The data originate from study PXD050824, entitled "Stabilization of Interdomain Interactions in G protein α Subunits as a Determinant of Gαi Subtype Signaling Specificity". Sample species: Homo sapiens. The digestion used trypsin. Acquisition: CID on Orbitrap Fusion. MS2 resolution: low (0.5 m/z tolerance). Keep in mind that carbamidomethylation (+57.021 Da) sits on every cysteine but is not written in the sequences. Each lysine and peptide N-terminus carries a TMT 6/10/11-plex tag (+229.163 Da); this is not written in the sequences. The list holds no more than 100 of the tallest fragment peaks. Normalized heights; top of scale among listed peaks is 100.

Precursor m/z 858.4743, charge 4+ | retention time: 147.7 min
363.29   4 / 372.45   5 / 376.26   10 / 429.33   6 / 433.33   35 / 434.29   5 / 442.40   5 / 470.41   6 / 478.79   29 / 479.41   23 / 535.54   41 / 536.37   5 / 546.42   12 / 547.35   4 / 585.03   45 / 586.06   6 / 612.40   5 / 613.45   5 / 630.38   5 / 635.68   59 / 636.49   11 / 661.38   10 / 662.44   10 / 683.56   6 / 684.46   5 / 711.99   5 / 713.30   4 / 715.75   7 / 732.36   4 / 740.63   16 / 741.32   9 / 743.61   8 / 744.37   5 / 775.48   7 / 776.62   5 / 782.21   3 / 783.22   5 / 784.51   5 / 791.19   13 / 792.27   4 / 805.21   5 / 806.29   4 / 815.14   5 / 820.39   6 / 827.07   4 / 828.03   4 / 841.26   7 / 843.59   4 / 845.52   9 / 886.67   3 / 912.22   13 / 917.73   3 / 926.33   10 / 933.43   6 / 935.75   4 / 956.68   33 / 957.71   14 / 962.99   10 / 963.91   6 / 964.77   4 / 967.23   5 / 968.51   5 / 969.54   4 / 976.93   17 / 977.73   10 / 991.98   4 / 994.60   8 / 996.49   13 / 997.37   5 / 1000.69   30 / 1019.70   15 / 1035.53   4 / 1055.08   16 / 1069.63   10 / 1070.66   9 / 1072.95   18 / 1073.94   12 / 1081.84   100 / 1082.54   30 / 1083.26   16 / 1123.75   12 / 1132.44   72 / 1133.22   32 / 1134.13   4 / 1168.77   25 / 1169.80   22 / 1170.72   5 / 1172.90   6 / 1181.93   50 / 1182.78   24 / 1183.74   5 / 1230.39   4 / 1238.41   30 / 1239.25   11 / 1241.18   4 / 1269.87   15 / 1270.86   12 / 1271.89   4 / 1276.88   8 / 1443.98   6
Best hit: VLSTLNVLVTPELLETGVECTASNDLGK [99%]
PTMs: only the fixed ones; Chemical formula: C144[13C]8H258N34[15N]2O50S; Theoretical neutral mass: 3429.8682 Da; Mass error: -0.0 ppm; Explained intensity: 57%; Bonds covered: 18 of 27; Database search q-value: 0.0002; Precursor neutral mass: 3429.868 Da; Order not shown by the fragments: V1-L2, S3-T4, N6-V7, P11-E12, L14-E15, G17-V18, E19-T21, A22-S23
Annotation: y1 = 376.26, y2 = 433.33, y2+i = 434.29, b2 = 442.40, b8(2+) = 535.54, y3 = 546.42, y3+i = 547.35, b9(2+) = 585.03, b4-18 = 612.40, b4 = 630.38, b10(2+) = 635.68, y4 = 661.38, y12(2+) = 740.63, b5 = 743.61, y5 = 775.48, y13(2+) = 791.19, y6-17 = 845.52, y15(2+) = 912.22, b15(2+) = 926.33, y7 = 933.43, b7 = 956.68, b7+i = 957.71, y16(2+) = 968.51, b16(2+) = 976.93, b18(2+) = 1055.08, b8 = 1069.63, y18(2+) = 1081.84, y19(2+) = 1132.44, b9 = 1168.77, b9+i = 1169.80, y20(2+) = 1181.93, y21(2+) = 1238.41, b10 = 1269.87, b10+i = 1270.86